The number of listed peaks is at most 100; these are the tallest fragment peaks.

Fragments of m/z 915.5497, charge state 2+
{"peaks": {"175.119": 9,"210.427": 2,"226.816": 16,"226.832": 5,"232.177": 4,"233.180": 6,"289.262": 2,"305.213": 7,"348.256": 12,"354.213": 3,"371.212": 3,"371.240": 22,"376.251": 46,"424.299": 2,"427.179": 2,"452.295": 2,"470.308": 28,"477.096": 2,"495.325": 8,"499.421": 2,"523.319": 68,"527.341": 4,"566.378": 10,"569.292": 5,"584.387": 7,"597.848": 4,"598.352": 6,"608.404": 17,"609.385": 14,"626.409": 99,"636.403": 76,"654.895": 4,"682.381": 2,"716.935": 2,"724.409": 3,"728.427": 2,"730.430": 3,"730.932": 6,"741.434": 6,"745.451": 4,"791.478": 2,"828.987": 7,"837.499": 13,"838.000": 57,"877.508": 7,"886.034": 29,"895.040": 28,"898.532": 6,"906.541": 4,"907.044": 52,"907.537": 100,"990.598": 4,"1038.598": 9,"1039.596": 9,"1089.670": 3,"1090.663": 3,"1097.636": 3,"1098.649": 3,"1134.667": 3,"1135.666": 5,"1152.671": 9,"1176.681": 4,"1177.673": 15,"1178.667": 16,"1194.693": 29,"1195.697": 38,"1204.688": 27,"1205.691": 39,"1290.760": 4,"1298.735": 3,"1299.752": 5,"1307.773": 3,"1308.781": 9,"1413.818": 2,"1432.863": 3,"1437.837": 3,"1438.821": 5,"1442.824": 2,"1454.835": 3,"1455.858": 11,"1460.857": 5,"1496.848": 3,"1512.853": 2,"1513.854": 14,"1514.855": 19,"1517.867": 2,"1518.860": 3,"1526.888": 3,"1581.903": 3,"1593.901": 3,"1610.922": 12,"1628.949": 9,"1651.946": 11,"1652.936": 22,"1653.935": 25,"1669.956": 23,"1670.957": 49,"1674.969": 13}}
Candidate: [TMTpro]-AFLPGSLVDVRPVR
P(correct): 0.99
Other possibilities: none in contention
Mods: a TMTpro tag on the N-terminus
Chemical formula: C78[13C]7H141N21[15N]2O21
Mass error: +0.0 ppm
Share of listed intensity explained: 46%
Bonds covered: 11 of 13
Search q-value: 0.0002
Measured neutral mass: 1829.085 Da
Order not fixed by the main ion series: G5-S6, P12-V13
Ion assignments:
mz,ion
175.12,y1+
305.21,tag ion
348.26,a1+
354.21,y3-NH3+
371.24,y3+
376.25,b1+
452.30,int(VRPV)
495.33,a2+
523.32,b2+
527.34,y4+
569.29,int(PGSLVD)
597.85,y11++
608.40,a3+
609.39,y5-NH3+
626.41,y5+
636.40,b3+
724.41,y6-NH3+
730.43,b11++
741.43,y6+
877.51,b6+
906.54,precursor-H2O++
990.60,b7+
1089.67,b8+
1097.64,y10+
1176.68,y11-H2O+
1177.67,y11-NH3+
1178.67,y11-NH3+ 13C
1194.69,y11+
1195.70,y11+ 13C
1204.69,b9+
1205.69,b9+ 13C
1290.76,y12-NH3+
1307.77,y12+
1442.82,b11-NH3+
1454.84,y13+

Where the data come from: The proteins had been digested by trypsin. Analysis was carried out on Orbitrap Fusion Lumos.